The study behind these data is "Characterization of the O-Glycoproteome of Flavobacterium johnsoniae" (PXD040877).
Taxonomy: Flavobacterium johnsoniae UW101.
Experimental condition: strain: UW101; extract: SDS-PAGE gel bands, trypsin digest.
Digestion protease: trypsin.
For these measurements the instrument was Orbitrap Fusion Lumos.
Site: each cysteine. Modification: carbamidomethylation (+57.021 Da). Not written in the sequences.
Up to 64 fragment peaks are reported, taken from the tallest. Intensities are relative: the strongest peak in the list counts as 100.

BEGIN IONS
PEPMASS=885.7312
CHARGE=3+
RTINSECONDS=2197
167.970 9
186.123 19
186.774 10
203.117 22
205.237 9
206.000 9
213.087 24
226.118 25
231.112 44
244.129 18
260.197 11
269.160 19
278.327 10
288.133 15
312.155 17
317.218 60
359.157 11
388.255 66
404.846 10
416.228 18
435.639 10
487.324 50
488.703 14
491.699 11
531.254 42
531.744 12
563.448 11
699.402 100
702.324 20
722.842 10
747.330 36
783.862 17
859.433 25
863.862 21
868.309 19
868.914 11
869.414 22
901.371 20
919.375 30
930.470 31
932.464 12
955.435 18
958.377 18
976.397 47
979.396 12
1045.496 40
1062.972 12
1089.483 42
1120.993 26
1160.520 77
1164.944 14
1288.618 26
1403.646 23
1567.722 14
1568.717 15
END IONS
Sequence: [Delta:H(2)C(2)]-FGGKDTDGDGIYDKDDACPDVAGLK
Chance of being right: 90%
Other candidates: none close
Mods: an acetaldehyde adduct on the N-terminus | Theoretical neutral mass: 2654.1806 Da | Error: -3.3 ppm | Bonds covered: 19 of 24 | From protein: OmpA/MotB domain protein (Fjoh_0697, A5FM39) | Taxon: Flavobacterium johnsoniae | Precursor neutral mass: 2654.172 Da | Residues whose order the peaks leave open: F1-G2, T6-D7, G8-D9, P19-D20, L24-K25
Annotation:
m/z 186.123: int(GK)
m/z 203.117: a2
m/z 213.087: int(PD)
m/z 231.112: b2
m/z 244.129: int(KD)
m/z 260.197: y2
m/z 288.133: b3
m/z 312.155: int(PDV)
m/z 317.218: y3
m/z 359.157: int(DKD)
m/z 388.255: y4
m/z 416.228: b4
m/z 487.324: y5
m/z 488.703: b10^2
m/z 531.254: b5
m/z 699.402: y7
m/z 702.324: y13^2
m/z 747.330: b7
m/z 783.862: y14^2
m/z 859.433: y8
m/z 868.914: y16^2
m/z 869.414: y16^2 isotope
m/z 901.371: b9-H2O
m/z 919.375: b9
m/z 930.470: y9
m/z 976.397: b10
m/z 1045.496: y10
m/z 1062.972: y20^2
m/z 1089.483: b11
m/z 1160.520: y11
m/z 1288.618: y12
m/z 1403.646: y13